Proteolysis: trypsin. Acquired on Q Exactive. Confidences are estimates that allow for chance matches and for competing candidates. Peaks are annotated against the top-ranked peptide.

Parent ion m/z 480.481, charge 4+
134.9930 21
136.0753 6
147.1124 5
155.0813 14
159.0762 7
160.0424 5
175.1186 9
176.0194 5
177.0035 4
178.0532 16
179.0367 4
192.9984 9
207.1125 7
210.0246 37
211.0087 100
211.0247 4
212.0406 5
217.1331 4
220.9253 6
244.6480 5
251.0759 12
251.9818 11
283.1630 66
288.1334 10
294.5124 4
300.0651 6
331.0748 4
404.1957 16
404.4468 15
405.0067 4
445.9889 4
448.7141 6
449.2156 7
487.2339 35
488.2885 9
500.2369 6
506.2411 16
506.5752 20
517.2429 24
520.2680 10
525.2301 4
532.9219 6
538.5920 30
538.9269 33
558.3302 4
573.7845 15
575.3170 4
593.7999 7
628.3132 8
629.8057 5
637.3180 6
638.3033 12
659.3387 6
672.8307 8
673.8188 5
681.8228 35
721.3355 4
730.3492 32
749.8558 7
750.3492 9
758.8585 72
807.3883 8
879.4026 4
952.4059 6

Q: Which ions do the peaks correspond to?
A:
m/z 175.1186: y1 +R
m/z 283.1630: y4++ +SRF
m/z 448.7141: y7++ +SED
m/z 517.2429: y8++ +H
m/z 573.7845: y9++ +L
m/z 638.3033: y10++ +E
m/z 681.8228: y11++ +S
m/z 730.3492: y12++ +P
m/z 487.2339: y12+++
m/z 758.8585: y13++ +G
m/z 506.2411: y13+++
m/z 807.3883: y14++ +P
m/z 538.5920: y14+++
m/z 404.1957: y14++++
m/z 159.0762: b2 +AS
m/z 721.3355: y12-H2O++
m/z 749.8558: y13-H2O++
m/z 750.3492: y13-NH3++
m/z 288.1334: b3-H2O
m/z 155.0813: internal PG
m/z 404.4468: y14++++ isotope
m/z 449.2156: y7++ isotope
m/z 506.5752: y13+++ isotope
m/z 538.9269: y14+++ isotope

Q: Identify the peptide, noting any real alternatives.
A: ASFPGPSELHSEDSRFR - 99%